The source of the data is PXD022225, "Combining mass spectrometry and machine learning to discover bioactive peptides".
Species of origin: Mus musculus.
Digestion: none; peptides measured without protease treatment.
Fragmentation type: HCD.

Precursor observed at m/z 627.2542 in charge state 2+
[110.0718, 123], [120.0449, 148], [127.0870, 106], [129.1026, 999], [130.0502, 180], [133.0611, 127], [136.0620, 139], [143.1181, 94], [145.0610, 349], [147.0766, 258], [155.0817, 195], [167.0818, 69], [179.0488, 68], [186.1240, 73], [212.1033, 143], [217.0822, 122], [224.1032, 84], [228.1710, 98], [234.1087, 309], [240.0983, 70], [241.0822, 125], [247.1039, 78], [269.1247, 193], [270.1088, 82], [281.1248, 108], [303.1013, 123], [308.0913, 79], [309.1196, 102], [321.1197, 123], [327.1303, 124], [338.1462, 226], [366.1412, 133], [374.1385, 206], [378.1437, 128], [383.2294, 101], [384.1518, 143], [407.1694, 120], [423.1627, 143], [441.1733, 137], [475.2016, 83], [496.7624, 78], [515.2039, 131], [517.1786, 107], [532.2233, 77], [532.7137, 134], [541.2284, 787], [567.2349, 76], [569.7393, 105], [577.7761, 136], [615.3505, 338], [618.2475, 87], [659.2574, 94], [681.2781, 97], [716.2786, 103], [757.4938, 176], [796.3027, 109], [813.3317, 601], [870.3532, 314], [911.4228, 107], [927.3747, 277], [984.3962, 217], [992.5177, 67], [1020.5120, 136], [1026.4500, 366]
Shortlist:
1. DGPGGGPGGSHMGGN: 99%
Modified residues: none
Elemental formula: C48H72N18O20S
Calculated mass: 1252.4891 Da
Precursor error: +3.8 ppm
Explained intensity: 50%
Residues the ladder does not order: G9-S10
Ions assigned:
[110.0718, 123] H immonium, [120.0449, 148] unassigned, [127.0870, 106] int(GP-CO), [129.1026, 999] unassigned, [130.0502, 180] unassigned, [133.0611, 127] y1, [136.0620, 139] unassigned, [143.1181, 94] unassigned, [145.0610, 349] a2, [147.0766, 258] unassigned, [155.0817, 195] int(GP), [167.0818, 69] unassigned, [179.0488, 68] unassigned, [186.1240, 73] unassigned, [212.1033, 143] int(GPG), [217.0822, 122] unassigned, [224.1032, 84] unassigned, [228.1710, 98] unassigned, [234.1087, 309] unassigned, [240.0983, 70] unassigned, [241.0822, 125] unassigned, [247.1039, 78] y3, [269.1247, 193] int(GPGG), [270.1088, 82] b3, [281.1248, 108] unassigned, [303.1013, 123] unassigned, [308.0913, 79] unassigned, [309.1196, 102] b4-H2O, [321.1197, 123] unassigned, [327.1303, 124] b4, [338.1462, 226] unassigned, [366.1412, 133] b5-H2O, [374.1385, 206] unassigned, [378.1437, 128] y4, [383.2294, 101] unassigned, [384.1518, 143] b5, [407.1694, 120] y9^2, [423.1627, 143] b6-H2O, [441.1733, 137] b6, [475.2016, 83] unassigned, [496.7624, 78] unassigned, [515.2039, 131] y5, [517.1786, 107] unassigned, [532.2233, 77] y13-H2O^2, [532.7137, 134] b13^2, [541.2284, 787] y13^2, [567.2349, 76] int(PGGSHM), [569.7393, 105] y14^2, [577.7761, 136] unassigned, [615.3505, 338] unassigned, [618.2475, 87] prec-H2O^2, [659.2574, 94] y7, [681.2781, 97] unassigned, [716.2786, 103] y8, [757.4938, 176] unassigned, [796.3027, 109] y9-NH3, [813.3317, 601] y9, [870.3532, 314] y10, [911.4228, 107] unassigned, [927.3747, 277] y11, [984.3962, 217] y12, [992.5177, 67] unassigned, [1020.5120, 136] unassigned, [1026.4500, 366] unassigned